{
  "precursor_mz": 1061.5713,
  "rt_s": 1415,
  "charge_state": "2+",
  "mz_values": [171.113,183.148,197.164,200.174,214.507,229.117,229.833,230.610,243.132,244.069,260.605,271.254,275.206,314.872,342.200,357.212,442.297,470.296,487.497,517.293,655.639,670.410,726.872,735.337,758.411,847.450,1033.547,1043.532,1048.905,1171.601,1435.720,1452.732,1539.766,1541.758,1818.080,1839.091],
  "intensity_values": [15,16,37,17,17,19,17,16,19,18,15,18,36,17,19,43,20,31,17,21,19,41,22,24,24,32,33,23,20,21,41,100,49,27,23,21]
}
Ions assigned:
a2 200.17
internal VE 229.12
internal EI 243.13
y2 275.21
internal VEI 342.20
b3 357.21
b4 470.30
b6 670.41
y13(2+) 726.87
y7 847.45
y9 1033.55
y13-NH3 1435.72
y13 1452.73
y14 1539.77
First choice: KVEILSPANHSVEVNTEKK
Chance of being right: 90%
Chemical formula: C92H156N26O31
Monoisotopic mass: 2121.1430 Da
Mass error: -7.0 ppm
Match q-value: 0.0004
Protein match: ATPase AAA-2 domain protein (Fjoh_2583, A5FGR7)
Residues: 62-80
Protein's organism: Flavobacterium johnsoniae
Order not fixed by the main ion series: K1-E3, P7-H10, S11-V12, E13-E17

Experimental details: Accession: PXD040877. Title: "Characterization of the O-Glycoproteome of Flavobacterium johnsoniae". The analysed material came from Flavobacterium johnsoniae UW101. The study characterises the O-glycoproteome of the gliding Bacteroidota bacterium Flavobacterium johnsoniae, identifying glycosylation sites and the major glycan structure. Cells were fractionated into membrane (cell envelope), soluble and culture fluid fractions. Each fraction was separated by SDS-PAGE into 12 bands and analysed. Experimental condition: strain: UW101; material: soluble fraction; extract: SDS-PAGE gel bands, trypsin digest. Peptides were generated by digestion with trypsin. Instrument for these spectra: Orbitrap Fusion Lumos.